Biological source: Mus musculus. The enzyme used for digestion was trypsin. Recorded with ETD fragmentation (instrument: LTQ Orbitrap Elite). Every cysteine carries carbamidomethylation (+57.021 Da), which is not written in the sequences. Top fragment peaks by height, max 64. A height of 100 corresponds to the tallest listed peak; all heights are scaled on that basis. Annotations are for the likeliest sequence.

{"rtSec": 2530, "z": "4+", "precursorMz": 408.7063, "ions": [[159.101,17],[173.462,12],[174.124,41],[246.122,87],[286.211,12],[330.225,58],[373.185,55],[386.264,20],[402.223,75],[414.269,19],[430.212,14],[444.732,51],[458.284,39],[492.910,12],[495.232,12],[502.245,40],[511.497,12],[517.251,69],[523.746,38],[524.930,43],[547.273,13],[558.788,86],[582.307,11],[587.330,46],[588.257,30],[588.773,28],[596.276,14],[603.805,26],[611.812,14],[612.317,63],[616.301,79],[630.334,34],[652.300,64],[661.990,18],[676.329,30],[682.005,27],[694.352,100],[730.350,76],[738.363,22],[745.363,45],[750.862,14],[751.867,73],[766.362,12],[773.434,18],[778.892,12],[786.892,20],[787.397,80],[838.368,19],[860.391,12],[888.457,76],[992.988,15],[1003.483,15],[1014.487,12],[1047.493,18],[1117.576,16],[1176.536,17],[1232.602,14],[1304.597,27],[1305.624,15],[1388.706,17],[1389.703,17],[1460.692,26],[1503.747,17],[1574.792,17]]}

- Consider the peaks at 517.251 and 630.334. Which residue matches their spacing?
  A residue mass of 113.084, that of leucine or isoleucine (L/I), matches the observed gap of 113.083.

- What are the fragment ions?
  174.12 c2; 246.12 z2; 330.23 c3; 373.19 z6²⁺; 402.22 z3; 444.73 c8²⁺; 458.28 c4; 502.25 c9²⁺; 517.25 z4; 523.75 z9²⁺; 558.79 c10²⁺; 587.33 c5; 616.30 c11²⁺; 630.33 z5; 652.30 z11²⁺; 694.35 c12²⁺; 730.35 z12²⁺; 745.36 z6; 751.87 c13²⁺; 773.43 c7; 860.39 z7; 888.46 c8; 1003.48 c9; 1047.49 z9+H; 1176.54 z10+H; 1304.60 z11+H

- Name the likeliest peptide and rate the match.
  VGRQESVDDLDRDK
P(correct): 0.99

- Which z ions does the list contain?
  z2, z3, z4, z5, z6, z7, z9, z11 and z12.

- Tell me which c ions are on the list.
  c2, c3, c4, c5, c7, c8, c9, c10, c11, c12 and c13.

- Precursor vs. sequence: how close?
  Referenced to the computed m/z of 408.7050, the error is +3.1 ppm.